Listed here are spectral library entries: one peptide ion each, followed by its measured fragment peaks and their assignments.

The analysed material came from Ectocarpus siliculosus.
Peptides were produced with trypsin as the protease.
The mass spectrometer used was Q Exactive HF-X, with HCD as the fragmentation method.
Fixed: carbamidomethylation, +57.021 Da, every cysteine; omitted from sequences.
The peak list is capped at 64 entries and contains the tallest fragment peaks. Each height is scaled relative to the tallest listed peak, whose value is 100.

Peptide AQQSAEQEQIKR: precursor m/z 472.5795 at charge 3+
  101.0715,26% = imm(Q)
  102.0554,20% = imm(E)
  110.0718,40%
  120.0812,10%
  129.1026,100%
  130.0869,14%
  131.0817,67% = int SA-CO
  136.0758,11%
  147.1131,27%
  155.0817,10%
  159.0766,54% = int SA
  166.0497,20%
  173.1284,11%
  175.1192,92% = y1+
  181.1086,9%
  183.0768,56% = b2-NH3+
  200.1035,66% = b2+
  201.0870,11% = int AE
  209.1046,18%
  214.1183,17%
  215.7405,10%
  231.0981,52%
  234.1444,17%
  240.0978,17%
  246.1563,14%
  272.1364,16%
  303.2133,18% = y2+
  337.1587,14%
  343.2091,16%
  392.7206,11% = y6-NH3++
  400.2090,12%
  401.2325,15% = y6++
  416.2319,24%
  416.2983,17% = y3+
  442.7083,12%
  442.8977,14%
  443.2245,13%
  448.2441,10%
  450.2492,9%
  454.2419,18%
  456.7490,14% = y7-H2O++
  463.2678,21%
  465.7555,14% = y7++
  501.2718,22% = y8++
  544.3569,18% = y4+
  544.7892,49% = y9++
  549.3169,12%
  588.3108,9%
  591.3040,12%
  591.8004,14%
  599.8135,56% = y10-H2O++
  600.3074,90% = y10-NH3++
  608.8204,19% = y10++
  613.3142,15%
  664.3356,18% = y11-NH3++
  670.2325,14%
  673.4072,25% = y5+
  702.2955,13%
  787.2347,11%
  801.4626,21% = y6+
  805.4240,11%
  815.4347,17%
  930.4954,18% = y7+
  1001.5383,14% = y8+
Match probability: 0.99

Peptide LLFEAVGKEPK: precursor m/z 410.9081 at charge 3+
  86.0971,100% = imm(L/I)
  102.0919,19%
  110.0716,6%
  120.0811,68% = imm(F)
  123.1171,93%
  129.1024,28% = y1-H2O+
  132.1022,12%
  136.0756,11%
  140.1435,7%
  143.0942,55%
  145.0493,7%
  147.1129,14% = y1+
  157.1337,11%
  166.1590,6%
  171.1259,16%
  175.1193,12%
  178.0532,22%
  184.1333,23%
  185.1649,12%
  191.1179,23%
  193.1388,20%
  199.1806,43% = a2+
  202.1075,68%
  210.0255,28%
  216.1231,27%
  219.1131,7%
  225.9995,6%
  227.1759,8% = b2+
  233.1646,17%
  244.1658,26% = y2+
  245.1483,11%
  249.1237,24%
  250.1543,47%
  258.1701,12%
  261.1598,8%
  277.1185,24%
  284.1857,22%
  284.6834,26%
  302.1963,10%
  303.2046,20%
  304.2019,6%
  312.7157,7%
  319.1581,10%
  324.2173,15%
  325.7213,7%
  334.7286,7%
  345.2363,5%
  348.1555,11% = int FEA
  355.1968,6% = y3-H2O+
  384.7354,10%
  397.5968,18%
  416.2266,9%
  420.2340,7% = y8-H2O++
  485.2832,24%
  486.3023,30%
  502.7744,13% = y9++
  524.3186,5%
  558.3268,17% = y5+
  601.3315,9%
  607.3085,10%
  637.3130,9%
  657.3929,10% = y6+
  728.4300,24% = y7+
  857.4705,12% = y8+
Match probability: 0.99